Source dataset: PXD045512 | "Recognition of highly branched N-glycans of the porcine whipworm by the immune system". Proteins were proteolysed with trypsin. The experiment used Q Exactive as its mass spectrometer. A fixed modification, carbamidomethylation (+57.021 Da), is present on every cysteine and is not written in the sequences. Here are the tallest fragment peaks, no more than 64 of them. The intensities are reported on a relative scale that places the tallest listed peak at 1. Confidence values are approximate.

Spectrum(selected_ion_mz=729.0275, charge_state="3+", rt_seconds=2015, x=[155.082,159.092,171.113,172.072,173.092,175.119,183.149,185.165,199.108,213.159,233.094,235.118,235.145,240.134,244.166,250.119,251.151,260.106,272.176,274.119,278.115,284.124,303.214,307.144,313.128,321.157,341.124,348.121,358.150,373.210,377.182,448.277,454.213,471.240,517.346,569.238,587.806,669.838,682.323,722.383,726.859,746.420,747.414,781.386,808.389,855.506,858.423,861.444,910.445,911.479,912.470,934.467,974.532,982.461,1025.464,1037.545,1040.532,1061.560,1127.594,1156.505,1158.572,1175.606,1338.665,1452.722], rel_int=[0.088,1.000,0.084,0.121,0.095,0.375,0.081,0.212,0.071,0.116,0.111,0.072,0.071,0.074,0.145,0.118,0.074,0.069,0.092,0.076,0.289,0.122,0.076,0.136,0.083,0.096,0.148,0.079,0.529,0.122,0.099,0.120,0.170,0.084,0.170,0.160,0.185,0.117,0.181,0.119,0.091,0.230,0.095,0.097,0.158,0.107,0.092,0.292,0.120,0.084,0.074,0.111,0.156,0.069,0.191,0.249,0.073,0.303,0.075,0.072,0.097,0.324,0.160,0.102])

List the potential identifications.
NGWLVYNYNSLDNDTLKR - firm

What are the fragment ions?
175.119 = y1, 303.214 = y2, 517.346 = y4, 746.420 = y6, 861.444 = y7, 974.532 = y8, 1061.560 = y9, 1175.606 = y10, 1338.665 = y11, 669.838 = y11²⁺, 1452.722 = y12, 726.859 = y12²⁺, 808.389 = y13²⁺, 172.072 = b2, 358.150 = b3, 471.240 = b4, 1158.572 = y10-NH3, 341.124 = b3-NH3, 454.213 = b4-NH3, 185.165 = internal LV-CO, 213.159 = internal LV, 250.119 = internal YN-CO, 278.115 = internal YN, 377.182 = internal VYN, 159.092 = imm(W)

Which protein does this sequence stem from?
Leucine Rich repeat-containing domain protein (M513_03525, A0A085NP80), residues 326 to 343.

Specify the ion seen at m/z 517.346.
Ion: y4. m/z: 517.346. Corresponds to the last 4 residues (TLKR), charge 1+.

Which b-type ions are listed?
b2, b3 and b4.

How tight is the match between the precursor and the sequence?
The theoretical value, m/z 729.0273, yields a relative error of +0.3 ppm.